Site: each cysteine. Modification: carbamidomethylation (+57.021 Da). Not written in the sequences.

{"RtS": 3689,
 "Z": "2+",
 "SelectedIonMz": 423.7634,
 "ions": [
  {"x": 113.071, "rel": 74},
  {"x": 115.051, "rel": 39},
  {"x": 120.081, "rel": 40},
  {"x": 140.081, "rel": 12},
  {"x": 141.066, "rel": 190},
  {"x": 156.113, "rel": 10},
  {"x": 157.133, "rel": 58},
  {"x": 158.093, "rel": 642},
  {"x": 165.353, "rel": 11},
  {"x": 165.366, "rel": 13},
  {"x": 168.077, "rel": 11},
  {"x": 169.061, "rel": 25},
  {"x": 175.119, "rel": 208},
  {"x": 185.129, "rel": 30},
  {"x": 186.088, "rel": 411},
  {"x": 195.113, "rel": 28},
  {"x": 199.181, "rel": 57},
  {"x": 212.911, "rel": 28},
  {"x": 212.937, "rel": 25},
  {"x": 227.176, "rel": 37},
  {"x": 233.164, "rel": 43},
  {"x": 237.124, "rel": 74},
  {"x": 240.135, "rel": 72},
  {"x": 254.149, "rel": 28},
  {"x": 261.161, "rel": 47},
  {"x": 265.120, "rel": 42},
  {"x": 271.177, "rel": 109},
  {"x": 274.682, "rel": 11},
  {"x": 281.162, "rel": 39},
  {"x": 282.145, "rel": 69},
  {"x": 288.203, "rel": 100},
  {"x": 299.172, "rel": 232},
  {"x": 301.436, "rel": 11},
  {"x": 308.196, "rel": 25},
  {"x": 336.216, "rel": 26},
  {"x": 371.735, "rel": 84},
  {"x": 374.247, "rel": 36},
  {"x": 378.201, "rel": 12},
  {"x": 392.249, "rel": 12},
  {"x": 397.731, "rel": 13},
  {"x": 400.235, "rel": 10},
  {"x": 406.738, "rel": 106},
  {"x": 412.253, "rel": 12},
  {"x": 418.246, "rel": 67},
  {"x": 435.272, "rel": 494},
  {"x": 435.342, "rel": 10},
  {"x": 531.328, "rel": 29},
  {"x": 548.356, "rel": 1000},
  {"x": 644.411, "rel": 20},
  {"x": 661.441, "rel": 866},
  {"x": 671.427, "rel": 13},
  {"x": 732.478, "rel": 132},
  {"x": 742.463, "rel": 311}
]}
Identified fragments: y1 +R = 175.119, y2 +L = 288.203, y3 +F = 435.272, y4 +L = 548.356, y4^2 = 274.682, y5 +L = 661.441, y6 +A = 732.478, b2 +NA = 186.088, b3 +L = 299.172, b4 +L = 412.253, y3-NH3 = 418.246, y4-NH3 = 531.328, y5-NH3 = 644.411, b2-H2O = 168.077, b2-NH3 = 169.061, b3-H2O = 281.162, b3-NH3 = 282.145, a2 = 158.093, a3 = 271.177, internal AL-CO = 157.133, internal AL = 185.129, internal LL-CO = 199.181, internal LL = 227.176, internal LF-CO = 233.164, internal LF = 261.161, internal LLF = 374.247, F immonium = 120.081
Candidate: NALLFLR, near certain
PTMs: none; Formula: C40H67N11O9; Matched intensity: 79%; Precursor neutral mass: 845.512 Da; Order not shown by the fragments: none

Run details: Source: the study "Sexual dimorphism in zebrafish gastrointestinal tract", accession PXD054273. The biological source of the sample is Danio rerio. The sample: material: gastrointestinal tract. Protease: trypsin. Peptides were fragmented with HCD and the spectra were recorded on Q Exactive HF.